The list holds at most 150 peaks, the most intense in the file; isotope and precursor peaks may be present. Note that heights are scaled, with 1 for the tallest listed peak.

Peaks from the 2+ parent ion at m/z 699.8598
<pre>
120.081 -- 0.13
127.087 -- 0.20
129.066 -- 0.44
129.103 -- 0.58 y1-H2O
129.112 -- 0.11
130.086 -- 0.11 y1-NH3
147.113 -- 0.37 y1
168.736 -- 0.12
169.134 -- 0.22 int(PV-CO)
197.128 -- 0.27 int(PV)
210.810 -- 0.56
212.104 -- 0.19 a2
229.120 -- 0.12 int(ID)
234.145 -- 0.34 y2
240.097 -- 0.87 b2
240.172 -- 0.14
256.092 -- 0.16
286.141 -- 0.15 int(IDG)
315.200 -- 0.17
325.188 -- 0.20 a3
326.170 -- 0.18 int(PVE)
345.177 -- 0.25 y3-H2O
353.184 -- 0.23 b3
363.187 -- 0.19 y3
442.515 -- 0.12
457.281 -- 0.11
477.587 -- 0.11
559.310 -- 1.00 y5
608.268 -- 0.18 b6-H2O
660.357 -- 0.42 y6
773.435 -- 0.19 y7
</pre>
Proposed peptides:
- (-17.03)-QQIDGTITPVESK 99%
PTMs: cyclisation to pyroglutamate on the N-terminus
Chemical formula: C60H99N15O23
Theoretical neutral mass: 1397.7038 Da
Error: +0.9 ppm
Explained intensity: 72%
Backbone bonds with an ion: 8 of 12
Species: Cupriavidus necator
Precursor neutral mass: 1397.705 Da
Residues the ladder does not order: Q1-Q2, D4-T6, P9-V10

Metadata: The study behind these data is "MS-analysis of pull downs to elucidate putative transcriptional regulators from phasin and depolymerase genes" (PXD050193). Species of origin: Cupriavidus necator H16. Conditions of this sample: strain: Re2058/pCB113 (derived from H16); material: promoter pull-down eluate from crude protein extract; medium: mineral salts medium with canola oil and urea; treatment: promoter DNA pull-down. The protein sample was treated with trypsin for digestion. For these measurements the instrument was Q Exactive HF. Note that fragments of known charge are reported as if singly charged.